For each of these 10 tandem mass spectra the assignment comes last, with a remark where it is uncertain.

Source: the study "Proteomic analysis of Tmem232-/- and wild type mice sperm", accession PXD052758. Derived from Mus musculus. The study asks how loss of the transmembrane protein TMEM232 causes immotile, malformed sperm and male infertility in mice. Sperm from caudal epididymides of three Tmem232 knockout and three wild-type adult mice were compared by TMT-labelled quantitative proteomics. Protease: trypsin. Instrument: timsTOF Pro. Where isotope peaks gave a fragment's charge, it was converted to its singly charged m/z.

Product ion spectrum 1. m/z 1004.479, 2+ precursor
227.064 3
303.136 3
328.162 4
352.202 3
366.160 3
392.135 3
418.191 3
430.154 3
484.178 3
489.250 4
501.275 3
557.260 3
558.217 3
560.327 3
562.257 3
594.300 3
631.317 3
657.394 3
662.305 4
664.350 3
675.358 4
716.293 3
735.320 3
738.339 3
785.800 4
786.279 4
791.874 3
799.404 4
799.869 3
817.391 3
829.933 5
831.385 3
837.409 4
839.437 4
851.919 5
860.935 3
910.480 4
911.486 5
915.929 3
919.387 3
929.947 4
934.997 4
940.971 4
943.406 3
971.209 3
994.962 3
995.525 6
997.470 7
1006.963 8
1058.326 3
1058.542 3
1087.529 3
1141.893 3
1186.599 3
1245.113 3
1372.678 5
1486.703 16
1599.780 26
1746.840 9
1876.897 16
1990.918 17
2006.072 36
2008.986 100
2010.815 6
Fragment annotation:
664.350	b6-H2O+
791.874	b14-NH3++
910.480	b8+
929.947	b16-NH3++
1186.599	b10+
1486.703	b13+
1599.780	b14+
1746.840	b15+
Peptide call: YGVKPHDIFEANDLFEN
Estimated confidence: 40%
Runners-up: none of these (60%)
Precursor neutral mass: 2006.943 Da

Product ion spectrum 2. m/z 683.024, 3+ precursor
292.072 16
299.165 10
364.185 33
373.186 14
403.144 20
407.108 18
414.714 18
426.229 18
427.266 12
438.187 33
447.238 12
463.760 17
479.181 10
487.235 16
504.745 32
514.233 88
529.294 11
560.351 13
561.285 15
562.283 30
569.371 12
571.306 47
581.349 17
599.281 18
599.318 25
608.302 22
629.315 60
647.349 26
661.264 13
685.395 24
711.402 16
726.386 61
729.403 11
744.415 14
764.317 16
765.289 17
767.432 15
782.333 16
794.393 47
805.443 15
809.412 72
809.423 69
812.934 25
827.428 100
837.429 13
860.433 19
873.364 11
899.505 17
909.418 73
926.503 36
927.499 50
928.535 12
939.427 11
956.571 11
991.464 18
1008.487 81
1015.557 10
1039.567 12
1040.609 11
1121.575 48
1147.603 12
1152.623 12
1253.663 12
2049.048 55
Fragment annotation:
407.108	int(DMC[Carbamidomethyl])
438.187	y3+
504.745	y8++
514.233	b5+
561.285	y9++
726.386	b7+
767.432	y13++
794.393	y6+
805.443	b15++
809.423	b8-H2O+
827.428	b8+
909.418	y7+
926.503	b9+
991.464	y8-NH3+
1008.487	y8+
1039.567	b10+
1121.575	y9+
1253.663	b12+
Peptide call: M[Oxidation]S[Dehydrated]PLSIVTVLVDKIDMC[Carbamidomethyl]K
Estimated confidence: 15%
Runners-up: M[Oxidation]SPLS[Dehydrated]IVTVLVDKIDMC[Carbamidomethyl]K (15%); none of these (70%)
Precursor neutral mass: 2046.050 Da

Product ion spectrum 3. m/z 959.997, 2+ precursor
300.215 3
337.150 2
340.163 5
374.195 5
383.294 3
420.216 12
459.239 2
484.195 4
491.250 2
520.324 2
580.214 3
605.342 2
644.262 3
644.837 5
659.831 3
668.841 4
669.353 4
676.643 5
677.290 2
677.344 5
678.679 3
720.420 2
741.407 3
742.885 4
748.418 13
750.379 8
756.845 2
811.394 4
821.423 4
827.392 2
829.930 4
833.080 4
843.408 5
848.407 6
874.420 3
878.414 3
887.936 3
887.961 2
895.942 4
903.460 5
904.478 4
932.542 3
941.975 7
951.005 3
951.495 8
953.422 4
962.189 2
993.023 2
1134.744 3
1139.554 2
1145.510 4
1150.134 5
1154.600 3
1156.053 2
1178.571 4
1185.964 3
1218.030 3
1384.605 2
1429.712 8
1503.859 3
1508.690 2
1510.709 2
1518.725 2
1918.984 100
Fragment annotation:
420.216	y3+
491.250	y4+
720.420	a7+
741.407	y6+
748.418	b7+
750.379	b14++
811.394	y14++
843.408	b15++
903.460	y16++
951.005	precursor-H2O++
951.495	precursor-NH3++
1178.571	b11+
1508.690	y13+
1918.984	precursor+
Peptide call: LIALSIDSVEDHLAWSK + a sodium ion in place of a proton (+21.982 Da) (site open)
Estimated confidence: 40%
Runners-up: none of these (60%)
Precursor neutral mass: 1917.979 Da

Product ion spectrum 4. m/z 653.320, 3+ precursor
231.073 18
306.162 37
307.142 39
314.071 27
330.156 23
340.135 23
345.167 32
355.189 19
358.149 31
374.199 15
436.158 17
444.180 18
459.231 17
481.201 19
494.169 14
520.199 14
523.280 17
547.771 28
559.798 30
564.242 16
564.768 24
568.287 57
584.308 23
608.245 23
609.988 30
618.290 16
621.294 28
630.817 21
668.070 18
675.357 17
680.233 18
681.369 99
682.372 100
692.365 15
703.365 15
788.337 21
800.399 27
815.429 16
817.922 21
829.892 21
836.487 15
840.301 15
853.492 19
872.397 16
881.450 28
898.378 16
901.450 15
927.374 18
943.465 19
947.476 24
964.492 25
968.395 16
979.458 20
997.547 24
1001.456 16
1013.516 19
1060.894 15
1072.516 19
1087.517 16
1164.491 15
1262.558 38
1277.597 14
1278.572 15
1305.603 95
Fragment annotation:
307.142	y2+
330.156	a3+
340.135	b3-H2O+
358.149	b3+
481.201	int(D[Cation:Na]VFP)
547.771	b9++
568.287	b5+
618.290	y5+
681.369	b6+
1001.456	y8+
1164.491	y9+
1277.597	y10+
Peptide call: HGYPLILYDVFPDVC[Carbamidomethyl]K plus a sodium ion in place of a proton (+21.982 Da), site not determined
Estimated confidence: 90%
Precursor neutral mass: 1956.938 Da

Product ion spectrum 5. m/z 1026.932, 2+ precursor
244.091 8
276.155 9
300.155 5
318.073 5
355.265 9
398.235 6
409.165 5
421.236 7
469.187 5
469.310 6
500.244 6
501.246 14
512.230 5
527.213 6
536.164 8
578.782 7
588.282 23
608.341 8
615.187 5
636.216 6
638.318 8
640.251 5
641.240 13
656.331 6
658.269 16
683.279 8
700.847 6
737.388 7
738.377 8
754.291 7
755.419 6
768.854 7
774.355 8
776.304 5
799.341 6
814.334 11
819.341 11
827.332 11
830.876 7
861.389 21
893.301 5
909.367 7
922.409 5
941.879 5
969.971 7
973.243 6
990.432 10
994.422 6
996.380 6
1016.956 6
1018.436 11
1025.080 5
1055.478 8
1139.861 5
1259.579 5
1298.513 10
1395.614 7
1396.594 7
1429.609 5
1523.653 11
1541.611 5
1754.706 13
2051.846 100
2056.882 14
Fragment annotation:
300.155	b3+
501.246	y3+
588.282	y4+
640.251	b6-H2O+
641.240	b6-NH3+
658.269	b6+
774.355	y5+
861.389	y6+
941.879	y15++
990.432	y7+
1523.653	y12+
Peptide call: GLEDN[Deamidated]QGGQYESWSYYR
Estimated confidence: 85%
Runners-up: GLEDNQ[Deamidated]GGQYESWSYYR (10%)
Molecular formula: C90H121N23O33 | Explained intensity: 22% | Cleavages seen: 9 of 16 | Precursor neutral mass: 2051.849 Da | Order taken from the database: G1-L2, D4-N5, G7-Y10, Y15-R17

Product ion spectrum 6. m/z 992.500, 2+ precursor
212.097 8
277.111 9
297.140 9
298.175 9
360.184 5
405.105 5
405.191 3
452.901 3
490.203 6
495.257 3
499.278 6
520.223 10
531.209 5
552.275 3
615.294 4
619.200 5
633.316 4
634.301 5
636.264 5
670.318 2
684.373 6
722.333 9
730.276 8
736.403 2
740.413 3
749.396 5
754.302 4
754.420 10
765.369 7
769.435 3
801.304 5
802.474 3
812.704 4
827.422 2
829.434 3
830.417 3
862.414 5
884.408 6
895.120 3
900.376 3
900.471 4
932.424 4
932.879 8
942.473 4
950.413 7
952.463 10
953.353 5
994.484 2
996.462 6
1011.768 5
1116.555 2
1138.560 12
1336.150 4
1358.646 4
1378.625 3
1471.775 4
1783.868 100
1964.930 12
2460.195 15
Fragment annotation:
298.175	b3+
405.191	y3+
495.257	b5-H2O+
520.223	y4+
615.294	y5-H2O+
633.316	y5+
736.403	b7-H2O+
754.420	b7+
829.434	y7+
900.471	y8+
1116.555	y10+
1138.560	b11-NH3+
1358.646	y12+
1783.868	y16+
Peptide call: SLPSQLQNN[Deamidated]TAPVIDEEK
Estimated confidence: 85%
Runners-up: SLPSQLQN[Deamidated]NTAPVIDEEK (10%)
Molecular formula: C84H138N22O33 | Explained intensity: 41% | Cleavages seen: 10 of 17 | Precursor neutral mass: 1982.985 Da | Order taken from the database: S1-L2, S4-L6, N9-T10, P12-V13, E16-K18

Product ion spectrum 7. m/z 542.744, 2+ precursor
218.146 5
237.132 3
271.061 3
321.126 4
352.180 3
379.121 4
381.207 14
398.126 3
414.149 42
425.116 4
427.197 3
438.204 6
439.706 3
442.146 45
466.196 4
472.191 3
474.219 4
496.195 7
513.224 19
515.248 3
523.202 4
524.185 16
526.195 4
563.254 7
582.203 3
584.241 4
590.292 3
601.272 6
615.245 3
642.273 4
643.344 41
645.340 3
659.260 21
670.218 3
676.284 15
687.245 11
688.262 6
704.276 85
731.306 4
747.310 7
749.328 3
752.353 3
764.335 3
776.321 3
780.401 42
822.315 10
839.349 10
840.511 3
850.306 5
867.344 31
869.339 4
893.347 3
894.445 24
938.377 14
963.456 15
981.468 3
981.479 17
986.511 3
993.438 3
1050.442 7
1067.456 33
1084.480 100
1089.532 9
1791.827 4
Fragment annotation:
218.146	y2+
237.132	int(HV)
381.207	y3+
425.116	b4-NH3+
438.204	int(SNHV)
442.146	b4+
523.202	b5-H2O+
524.185	b5-NH3+
643.344	y5+
676.284	a6+
687.245	b6-NH3+
704.276	b6+
780.401	y6+
839.349	a7+
850.306	b7-NH3+
867.344	b7+
894.445	y7+
938.377	b8+
963.456	y8-H2O+
981.479	y8+
1084.480	precursor+
Peptide call: CSNHVYYAK
Estimated confidence: 99%
Molecular formula: C48H69N13O14S | Explained intensity: 65% | Cleavages seen: 7 of 8 | Precursor neutral mass: 1083.473 Da | Order taken from the database: V5-Y6

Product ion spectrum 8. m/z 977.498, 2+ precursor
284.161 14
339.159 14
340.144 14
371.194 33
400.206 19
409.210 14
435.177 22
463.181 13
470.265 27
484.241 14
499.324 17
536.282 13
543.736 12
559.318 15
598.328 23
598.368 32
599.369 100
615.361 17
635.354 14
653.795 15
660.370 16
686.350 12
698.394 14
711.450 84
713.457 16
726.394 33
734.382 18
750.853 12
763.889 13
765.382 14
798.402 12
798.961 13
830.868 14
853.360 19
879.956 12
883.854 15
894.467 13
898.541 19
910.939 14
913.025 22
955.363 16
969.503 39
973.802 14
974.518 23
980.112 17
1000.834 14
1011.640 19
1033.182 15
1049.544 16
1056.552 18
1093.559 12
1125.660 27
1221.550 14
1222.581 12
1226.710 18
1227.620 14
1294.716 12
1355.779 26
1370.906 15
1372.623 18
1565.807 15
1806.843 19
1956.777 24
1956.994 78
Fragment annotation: none made
Peptide call: no reliable match
Precursor neutral mass: 1952.981 Da

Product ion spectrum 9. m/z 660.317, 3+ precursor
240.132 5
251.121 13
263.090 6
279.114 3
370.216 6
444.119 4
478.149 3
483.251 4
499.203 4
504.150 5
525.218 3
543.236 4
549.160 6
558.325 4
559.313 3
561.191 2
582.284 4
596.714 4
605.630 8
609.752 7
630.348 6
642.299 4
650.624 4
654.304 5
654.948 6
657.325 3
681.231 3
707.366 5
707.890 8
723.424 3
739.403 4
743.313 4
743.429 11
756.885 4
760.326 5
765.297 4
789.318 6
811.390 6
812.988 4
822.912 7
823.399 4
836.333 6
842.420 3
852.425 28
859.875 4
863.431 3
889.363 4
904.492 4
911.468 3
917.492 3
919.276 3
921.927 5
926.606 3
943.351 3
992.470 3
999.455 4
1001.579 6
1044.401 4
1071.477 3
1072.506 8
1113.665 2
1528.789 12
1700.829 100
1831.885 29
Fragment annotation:
251.121	a2+
279.114	b2+
609.752	b11-H2O++
630.348	y6+
654.304	precursor-H2O+++
681.231	b6+
743.429	y7+
842.420	y16-NH3++
1113.665	y10+
1528.789	y14+
1700.829	y16+
1831.885	y17+
Peptide call: FMGDDDGQLEKLPEVSAK
Estimated confidence: 50%
Runners-up: none of these (50%)
Precursor neutral mass: 1977.929 Da

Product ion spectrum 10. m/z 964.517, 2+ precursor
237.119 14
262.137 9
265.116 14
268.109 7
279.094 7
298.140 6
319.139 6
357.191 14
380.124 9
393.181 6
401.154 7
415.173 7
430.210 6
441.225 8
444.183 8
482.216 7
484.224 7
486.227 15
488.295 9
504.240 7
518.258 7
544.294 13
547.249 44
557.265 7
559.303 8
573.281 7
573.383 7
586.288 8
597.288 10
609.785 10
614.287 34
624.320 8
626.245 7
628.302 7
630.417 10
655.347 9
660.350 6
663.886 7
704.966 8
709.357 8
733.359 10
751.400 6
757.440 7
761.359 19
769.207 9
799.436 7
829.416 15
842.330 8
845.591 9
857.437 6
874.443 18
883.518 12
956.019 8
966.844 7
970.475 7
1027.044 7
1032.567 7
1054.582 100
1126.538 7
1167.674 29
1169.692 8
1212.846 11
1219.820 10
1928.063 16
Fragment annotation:
298.140	int(PEA)
357.191	b3+
486.227	b4+
557.265	b5+
614.287	b6+
733.359	a7+
757.440	y6+
761.359	b7+
874.443	b8+
956.019	precursor-NH3++
1054.582	y9+
1167.674	y10+
Peptide call: VWAEAGFLPEAELLNLR
Estimated confidence: 90%
Molecular formula: C90H138N22O25 | Explained intensity: 36% | Cleavages seen: 7 of 16 | Precursor neutral mass: 1927.019 Da | Order taken from the database: V1-A3, P9-A11, E12-R17